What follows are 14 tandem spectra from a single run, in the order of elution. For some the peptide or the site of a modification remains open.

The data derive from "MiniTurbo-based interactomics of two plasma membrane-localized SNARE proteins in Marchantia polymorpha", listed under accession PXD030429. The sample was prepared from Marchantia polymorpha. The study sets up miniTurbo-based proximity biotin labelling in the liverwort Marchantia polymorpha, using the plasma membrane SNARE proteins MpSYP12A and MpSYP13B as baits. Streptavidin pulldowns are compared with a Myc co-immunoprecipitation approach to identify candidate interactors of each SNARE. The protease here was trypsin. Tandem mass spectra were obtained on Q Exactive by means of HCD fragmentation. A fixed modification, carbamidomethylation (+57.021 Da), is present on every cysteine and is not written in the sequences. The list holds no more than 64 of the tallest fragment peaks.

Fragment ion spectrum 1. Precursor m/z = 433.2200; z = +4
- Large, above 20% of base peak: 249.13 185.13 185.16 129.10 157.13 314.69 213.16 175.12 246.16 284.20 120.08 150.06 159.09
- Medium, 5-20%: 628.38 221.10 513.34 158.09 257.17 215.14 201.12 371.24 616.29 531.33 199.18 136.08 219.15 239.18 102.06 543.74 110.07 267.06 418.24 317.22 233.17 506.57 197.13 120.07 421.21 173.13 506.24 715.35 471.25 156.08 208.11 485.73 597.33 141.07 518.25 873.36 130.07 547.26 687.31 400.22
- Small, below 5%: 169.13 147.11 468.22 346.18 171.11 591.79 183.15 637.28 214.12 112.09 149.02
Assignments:
y1: 175.12
y3: 418.24
y4: 531.33
y5: 628.38
y5^2: 314.69
y6^2: 371.24
y1-17: 158.09
immonium R-17: 112.09
Best candidate: N(+0.98)ADQARDTDLPLKDR selected as M+1 0.65 / NADQ(+0.98)ARDTDLPLKDR selected as M+1 0.10 / something else 0.25
Observed mass: 1728.851 Da (M+1 peak)

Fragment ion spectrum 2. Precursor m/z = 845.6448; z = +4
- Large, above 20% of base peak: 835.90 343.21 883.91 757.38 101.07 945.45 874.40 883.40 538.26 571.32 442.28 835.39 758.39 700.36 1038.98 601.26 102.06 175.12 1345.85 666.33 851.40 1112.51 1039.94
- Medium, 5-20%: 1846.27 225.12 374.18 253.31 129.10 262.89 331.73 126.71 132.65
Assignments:
y1: 175.12
y3: 343.21
y4: 442.28
y5: 571.32
y6: 700.36
y7: 757.38
y9: 945.45
y17^2: 883.40
y11-18: 1112.51
y17-18^2: 874.40
y20-17^2: 1038.98
b2-17: 225.12
b5-17: 538.26
b6-17: 666.33
b8-17: 851.40
a1: 101.07
immonium E: 102.06
Best candidate: QLQNAQGQNSSEQSIPSHAENGQTSGEEVPAR selected as M+1 0.50 / QLQNAQGQNSSEQSIPSHAEN(+0.98)GQTSGEEVPAR 0.35 / something else 0.15
The extra dalton could be deamidation or an isotope peak.
Observed mass: 3378.550 Da (M+1 peak)

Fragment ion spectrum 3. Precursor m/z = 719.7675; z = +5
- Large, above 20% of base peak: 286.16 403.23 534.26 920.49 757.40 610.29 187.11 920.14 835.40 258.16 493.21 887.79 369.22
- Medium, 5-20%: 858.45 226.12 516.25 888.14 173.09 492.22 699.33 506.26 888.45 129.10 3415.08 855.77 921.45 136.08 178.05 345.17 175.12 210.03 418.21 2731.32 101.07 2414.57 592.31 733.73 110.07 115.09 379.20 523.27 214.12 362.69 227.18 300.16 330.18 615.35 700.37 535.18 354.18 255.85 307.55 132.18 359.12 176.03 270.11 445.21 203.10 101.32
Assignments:
y1: 175.12
y3: 369.22
y6: 757.40
y6^2: 379.20
y7: 858.45
y23^3: 887.79
y24^3: 920.14
b2: 173.09
b5: 523.27
b6: 610.29
b7^2: 354.18
b8: 835.40
b8^2: 418.21
b7-18^2: 345.17
b17-17^2: 921.45
immonium Q: 101.07
immonium H: 110.07
immonium Y: 136.08
Best candidate: TAHVNSPQPPPVAYNREHKAPQESVTPYQPPR selected as M+2 0.80 / TAHVNSPQPPPVAYN(+0.98)REHKAPQESVTPYQPPR selected as M+1 0.05 / something else 0.15
The extra dalton could be deamidation or an isotope peak.
Observed mass: 3593.801 Da (M+2 peak)

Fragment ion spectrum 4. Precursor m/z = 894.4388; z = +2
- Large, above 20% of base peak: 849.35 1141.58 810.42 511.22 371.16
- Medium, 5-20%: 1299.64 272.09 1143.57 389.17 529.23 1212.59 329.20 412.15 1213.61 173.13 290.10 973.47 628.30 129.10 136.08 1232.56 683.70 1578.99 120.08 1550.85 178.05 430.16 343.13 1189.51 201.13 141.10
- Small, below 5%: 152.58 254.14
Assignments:
y3: 329.20
y8: 810.42
y9: 973.47
y11: 1141.58
y13: 1299.64
b3: 290.10
b4: 389.17
b3-18: 272.09
b4-18: 371.16
b7-18: 628.30
immonium Y: 136.08
Best candidate: SDSVVSAPAYPGAQQPGR selected as M+1 0.90
Formula: C76H119N23O27
Bond coverage: 7 of 17
Observed mass: 1786.863 Da (M+1 peak)

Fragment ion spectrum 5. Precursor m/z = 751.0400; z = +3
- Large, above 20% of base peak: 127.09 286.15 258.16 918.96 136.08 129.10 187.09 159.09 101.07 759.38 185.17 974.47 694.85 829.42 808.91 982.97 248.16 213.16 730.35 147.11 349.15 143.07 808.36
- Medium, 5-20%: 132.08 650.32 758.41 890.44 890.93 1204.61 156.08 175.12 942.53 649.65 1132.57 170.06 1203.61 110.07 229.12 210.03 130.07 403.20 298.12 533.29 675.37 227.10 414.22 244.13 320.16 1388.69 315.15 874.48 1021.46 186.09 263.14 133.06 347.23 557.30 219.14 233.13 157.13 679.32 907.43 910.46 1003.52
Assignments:
y1: 147.11
y2: 248.16
y3: 347.23
y5: 533.29
y7: 675.37
y10: 1003.52
y11: 1132.57
y12: 1203.61
y14: 1388.69
y14^2: 694.85
y15^2: 759.38
y16^2: 808.91
y17^2: 890.44
y18^2: 918.96
y19^2: 982.97
b2: 286.15
b3: 414.22
y1-18: 129.10
y19-17^2: 974.47
a2: 258.16
int(QG): 186.09
int(VE): 229.12
int(YV): 263.14
int(WQ): 315.15
int(GYV): 320.16
int(QGY): 349.15
immonium Q: 101.07
immonium Y: 136.08
immonium W: 159.09
y12 isotope: 1204.61
Best candidate: VWQGYVEGQAEEAKAAGEVTK selected as M+1 0.99
Formula: C99H152N26O34
Bond coverage: 14 of 20
Observed mass: 2250.098 Da (M+1 peak)

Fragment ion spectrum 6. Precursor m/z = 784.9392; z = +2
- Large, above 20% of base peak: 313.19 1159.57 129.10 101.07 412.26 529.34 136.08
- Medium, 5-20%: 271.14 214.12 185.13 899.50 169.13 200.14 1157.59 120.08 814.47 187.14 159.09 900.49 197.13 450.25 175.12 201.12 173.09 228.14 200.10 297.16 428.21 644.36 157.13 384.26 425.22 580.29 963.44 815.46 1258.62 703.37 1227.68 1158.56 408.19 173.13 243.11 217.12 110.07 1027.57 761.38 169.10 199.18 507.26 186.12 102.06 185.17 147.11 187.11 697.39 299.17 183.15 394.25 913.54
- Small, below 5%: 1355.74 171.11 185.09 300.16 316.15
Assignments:
y5: 529.34
y6: 644.36
y8: 814.47
y9: 913.54
y10: 1027.57
y12: 1227.68
y14: 1355.74
b2: 214.12
b3: 271.14
b5-18: 425.22
a2: 186.12
Best candidate: VNGATVNVGIDPSKVV 0.90
Formula: C68H117N19O23
Precursor error: +4.4 ppm
Bond coverage: 8 of 15
Observed mass: 1567.864 Da

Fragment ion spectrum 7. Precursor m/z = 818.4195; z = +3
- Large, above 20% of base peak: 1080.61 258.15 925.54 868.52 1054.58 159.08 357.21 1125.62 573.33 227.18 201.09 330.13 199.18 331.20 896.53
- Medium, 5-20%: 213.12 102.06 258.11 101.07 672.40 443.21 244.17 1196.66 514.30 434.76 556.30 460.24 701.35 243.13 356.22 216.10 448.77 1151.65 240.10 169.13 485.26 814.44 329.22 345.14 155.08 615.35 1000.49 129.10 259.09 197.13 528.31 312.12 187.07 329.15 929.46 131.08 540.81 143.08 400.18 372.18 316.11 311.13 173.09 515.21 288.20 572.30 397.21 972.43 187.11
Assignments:
y2: 244.17
y3: 331.20
y4: 460.24
y5: 573.33
y6: 672.40
y8: 868.52
y8^2: 434.76
y9: 925.54
y10: 1054.58
y11: 1125.62
y12: 1196.66
b2: 159.08
b3: 258.15
b4: 357.21
b6: 572.30
b7: 701.35
b8: 814.44
b9: 929.46
b10: 1000.49
y1-18: 129.10
y4-17: 443.21
y5-17: 556.30
a2: 131.08
a4: 329.22
int(AA): 143.08
int(GP): 155.08
int(PV-28): 169.13
int(AE-28): 173.09
int(DA): 187.07
int(VS): 187.11
int(PV): 197.13
int(AE): 201.09
int(SQ): 216.10
int(QE-18): 240.10
int(EI): 243.13
int(QE): 258.11
int(AEQ-18): 311.13
int(DAE): 316.11
int(AEQ): 329.15
int(SQE): 345.14
int(AEQA): 400.18
immonium Q: 101.07
immonium E: 102.06
Best candidate: SAVVSQEIDAEQAAEGPVVIESPK 0.99
Formula: C105H173N27O40
Precursor error: +1.4 ppm
Bond coverage: 18 of 23
Observed mass: 2452.237 Da

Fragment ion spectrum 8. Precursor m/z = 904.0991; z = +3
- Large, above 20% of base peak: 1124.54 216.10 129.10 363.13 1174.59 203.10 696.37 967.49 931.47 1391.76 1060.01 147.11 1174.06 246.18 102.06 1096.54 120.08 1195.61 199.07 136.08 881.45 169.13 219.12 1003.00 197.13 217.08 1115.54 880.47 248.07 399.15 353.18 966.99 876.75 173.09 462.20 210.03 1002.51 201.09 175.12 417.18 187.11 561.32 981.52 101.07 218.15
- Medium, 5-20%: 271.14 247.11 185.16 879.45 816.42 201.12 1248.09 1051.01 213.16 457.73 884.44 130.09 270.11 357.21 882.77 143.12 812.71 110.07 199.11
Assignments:
y1: 147.11
y2: 246.18
y5: 561.32
y15^2: 816.42
y17^2: 931.47
y18^2: 966.99
y19^2: 1002.51
y20^2: 1060.01
y21^2: 1124.54
y22^2: 1174.06
b2: 216.10
b3: 363.13
b4: 462.20
y1-18: 129.10
y1-17: 130.09
y3-18: 357.21
y20-18^2: 1051.01
y21-18^2: 1115.54
b2-17: 199.07
immonium E: 102.06
y18^2 isotope: 967.49
Best candidate: TNM(+15.99)VEDAATEGEGELEKNTLSVEVK selected as M+1 0.90
Formula: C111H185N29O47S
Bond coverage: 11 of 24
Observed mass: 2709.275 Da (M+1 peak)

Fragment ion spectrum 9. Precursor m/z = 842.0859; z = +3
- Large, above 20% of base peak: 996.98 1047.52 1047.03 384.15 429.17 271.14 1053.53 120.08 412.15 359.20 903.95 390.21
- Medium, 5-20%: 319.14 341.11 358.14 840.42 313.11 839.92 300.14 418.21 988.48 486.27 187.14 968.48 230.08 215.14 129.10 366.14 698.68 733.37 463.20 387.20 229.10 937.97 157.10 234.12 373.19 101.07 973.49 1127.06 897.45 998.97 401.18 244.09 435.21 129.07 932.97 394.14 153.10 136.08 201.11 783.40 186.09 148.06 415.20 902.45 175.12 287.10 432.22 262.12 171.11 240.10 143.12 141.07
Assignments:
y1: 175.12
y3: 359.20
y13^2: 733.37
y15^2: 839.92
y16^2: 903.95
y17^2: 968.48
y18^2: 996.98
y19^2: 1053.53
y20^2: 1127.06
b2: 157.10
b3: 271.14
b4: 418.21
y18-17^2: 988.48
b4-17: 401.18
a2: 129.10
a4: 390.21
int(GNF): 319.14
int(GEQN): 429.17
int(GNFL): 432.22
immonium Q: 101.07
immonium F: 120.08
y15^2 isotope: 840.42
Best candidate: VGNFLGEQNVNISFMSVGRDSPR selected as M+1 0.90
Formula: C108H171N33O35S
Bond coverage: 10 of 22
Observed mass: 2523.236 Da (M+1 peak)

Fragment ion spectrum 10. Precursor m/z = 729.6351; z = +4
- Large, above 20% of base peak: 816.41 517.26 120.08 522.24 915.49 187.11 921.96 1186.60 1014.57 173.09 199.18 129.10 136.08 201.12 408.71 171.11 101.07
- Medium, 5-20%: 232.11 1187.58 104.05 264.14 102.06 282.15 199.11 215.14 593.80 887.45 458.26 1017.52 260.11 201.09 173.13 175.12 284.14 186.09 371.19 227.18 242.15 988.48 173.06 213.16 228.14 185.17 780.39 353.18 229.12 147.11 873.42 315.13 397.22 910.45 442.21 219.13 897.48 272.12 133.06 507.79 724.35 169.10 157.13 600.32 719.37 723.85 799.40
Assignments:
y1: 147.11
y5: 517.26
y9: 887.45
y10: 988.48
y12: 1186.60
y12^2: 593.80
b2: 260.11
b7: 816.41
b7^2: 408.71
b8: 915.49
b9: 1014.57
b9^2: 507.79
y1-18: 129.10
y3-18^2: 173.09
b4-18: 442.21
b7-17: 799.40
b8-18: 897.48
a2: 232.11
int(GGA): 186.09
int(LGG): 228.14
int(GGAE): 315.13
int(PTTA): 371.19
immonium E: 102.06
Best candidate: CVSIKDLVVLGGAESSLPTTAPTTPGESK selected as M+1 0.90
Formula: C125H212N32O45S
Bond coverage: 9 of 28
Observed mass: 2914.511 Da (M+1 peak)

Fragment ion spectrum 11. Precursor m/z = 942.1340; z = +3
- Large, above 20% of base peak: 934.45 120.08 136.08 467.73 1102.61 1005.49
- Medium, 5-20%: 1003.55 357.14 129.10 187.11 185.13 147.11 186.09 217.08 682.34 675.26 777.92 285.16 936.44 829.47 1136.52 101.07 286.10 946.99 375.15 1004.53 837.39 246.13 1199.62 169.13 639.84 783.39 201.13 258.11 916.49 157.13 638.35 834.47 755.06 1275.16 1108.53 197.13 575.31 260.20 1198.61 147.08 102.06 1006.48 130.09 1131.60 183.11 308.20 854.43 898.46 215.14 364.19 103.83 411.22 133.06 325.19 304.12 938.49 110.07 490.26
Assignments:
y1: 147.11
y2: 260.20
y4: 490.26
y7: 837.39
y8: 934.45
y8^2: 467.73
y9: 1005.49
b2: 217.08
b3: 304.12
b4: 375.15
b7: 682.34
b8: 783.39
b9: 854.43
y1-18: 129.10
y1-17: 130.09
b3-18: 286.10
b4-18: 357.14
int(PV-28): 169.13
int(PV): 197.13
int(IT): 215.14
int(PPI): 308.20
int(PVVD): 411.22
immonium E: 102.06
immonium F: 120.08
immonium Y: 136.08
Best candidate: SESAPPITAGTPVVDTFM(+15.99)APPSYDDIK selected as M+2 0.90
Formula: C125H192N28O44S
Bond coverage: 12 of 26
Observed mass: 2823.380 Da (M+2 peak)

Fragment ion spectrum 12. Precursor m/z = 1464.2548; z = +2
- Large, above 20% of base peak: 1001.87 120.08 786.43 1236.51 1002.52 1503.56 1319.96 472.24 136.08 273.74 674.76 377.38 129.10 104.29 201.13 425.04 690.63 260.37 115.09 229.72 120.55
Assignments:
y7: 786.43
y9: 1002.52
b2: 201.13
b5: 472.24
Best candidate: ISDGVLGASPVSSDLLGLELSEPSWGLAR selected as M+2 0.60 / something else 0.40
Observed mass: 2926.495 Da (M+2 peak)

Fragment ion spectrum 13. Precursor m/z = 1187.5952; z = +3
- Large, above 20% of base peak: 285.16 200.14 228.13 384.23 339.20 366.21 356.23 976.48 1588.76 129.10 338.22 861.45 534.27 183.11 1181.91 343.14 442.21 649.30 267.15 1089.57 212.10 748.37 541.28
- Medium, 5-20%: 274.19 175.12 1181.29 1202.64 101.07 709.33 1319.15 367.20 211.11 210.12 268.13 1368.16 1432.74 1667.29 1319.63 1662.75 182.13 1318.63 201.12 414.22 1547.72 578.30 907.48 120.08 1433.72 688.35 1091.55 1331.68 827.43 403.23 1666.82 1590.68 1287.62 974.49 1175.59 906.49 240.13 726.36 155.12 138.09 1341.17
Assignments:
y1: 175.12
y2: 274.19
y3: 403.23
y4: 534.27
y5: 649.30
y6: 748.37
y7: 861.45
y8: 976.48
y9: 1089.57
y10: 1202.64
y11: 1331.68
y12: 1432.74
y23^2: 1368.16
y29^2: 1666.82
b2: 228.13
b3: 285.16
b4: 384.23
b7: 726.36
b2-18: 210.12
b2-17: 211.11
b3-18: 267.15
b3-17: 268.13
b4-18: 366.21
b4-17: 367.20
b6-17: 578.30
b7-17: 709.33
b9-18: 906.49
b9-17: 907.48
b15-17^2: 827.43
b24-18^2: 1341.17
a1: 101.07
a2: 200.14
a4: 356.23
int(PN): 212.10
int(PNM): 343.14
int(VPNM): 442.21
int(PNMVV): 541.28
int(PNMVVF): 688.35
immonium F: 120.08
Best candidate: QVGVPNMVVFLNKEDQVDDTELLDLVDMEVR selected as M+1 0.99
Formula: C154H251N39O53S2
Bond coverage: 17 of 30
Observed mass: 3559.764 Da (M+1 peak)

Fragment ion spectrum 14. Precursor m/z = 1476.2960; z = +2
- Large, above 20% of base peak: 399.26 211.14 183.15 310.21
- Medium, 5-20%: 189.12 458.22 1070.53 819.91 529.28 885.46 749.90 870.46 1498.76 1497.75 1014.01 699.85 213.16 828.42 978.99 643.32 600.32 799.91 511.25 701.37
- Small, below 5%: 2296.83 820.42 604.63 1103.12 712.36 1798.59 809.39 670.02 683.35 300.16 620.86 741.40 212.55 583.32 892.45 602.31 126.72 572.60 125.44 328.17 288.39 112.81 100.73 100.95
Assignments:
y2: 189.12
y4: 399.26
b5: 529.28
b6: 600.32
b7: 701.37
b12: 1070.53
b16: 1497.75
b7-18: 683.35
int(LAD): 300.16
int(VPL): 310.21
b16 isotope: 1498.76
Best candidate: VGVCIATSGPGATNLVTGLADALLDSVPLVA 0.60 / something else 0.40
Observed mass: 2950.577 Da